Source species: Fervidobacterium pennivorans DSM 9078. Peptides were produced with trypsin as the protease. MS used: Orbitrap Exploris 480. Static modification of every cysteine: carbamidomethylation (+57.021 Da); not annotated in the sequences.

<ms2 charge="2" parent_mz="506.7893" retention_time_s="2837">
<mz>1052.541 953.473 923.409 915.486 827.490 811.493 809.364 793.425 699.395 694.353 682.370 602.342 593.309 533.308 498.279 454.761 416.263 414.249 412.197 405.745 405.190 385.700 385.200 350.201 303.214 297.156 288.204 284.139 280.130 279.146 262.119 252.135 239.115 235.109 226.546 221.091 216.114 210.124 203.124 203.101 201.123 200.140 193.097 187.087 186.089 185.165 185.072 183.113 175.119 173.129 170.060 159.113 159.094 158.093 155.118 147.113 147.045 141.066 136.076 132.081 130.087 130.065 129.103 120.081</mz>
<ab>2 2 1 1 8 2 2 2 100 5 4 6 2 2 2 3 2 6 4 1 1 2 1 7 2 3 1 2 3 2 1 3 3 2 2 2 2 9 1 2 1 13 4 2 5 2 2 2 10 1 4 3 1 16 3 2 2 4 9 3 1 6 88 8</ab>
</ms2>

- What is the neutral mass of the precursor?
  1011.564 Da, obtained as 2 × (m/z − 1.00728).

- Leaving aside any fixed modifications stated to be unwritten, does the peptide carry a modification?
  The answer is no.

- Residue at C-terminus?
  The residue is arginine (R).

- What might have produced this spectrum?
  * NAKPWQIR	99%

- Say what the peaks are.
  699.40 y5 | 158.09 a2 | 200.14 internal AK | 175.12 y1 | 827.49 y6 | 350.20 y5++ | 414.25 y6++ | 602.34 y4 | 186.09 b2 | 682.37 y5-NH3 | 412.20 internal PWQ | 297.16 b3-NH3 | 498.28 precursor-NH3++ | 284.14 internal PW | 416.26 y3 | 288.20 y2 | 159.09 immonium W

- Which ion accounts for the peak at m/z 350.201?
  m/z 350.201 represents y5++, namely the last 5 residues (PWQIR), charge 2+.

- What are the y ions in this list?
  y1, y2, y3, y4, y5 and y6.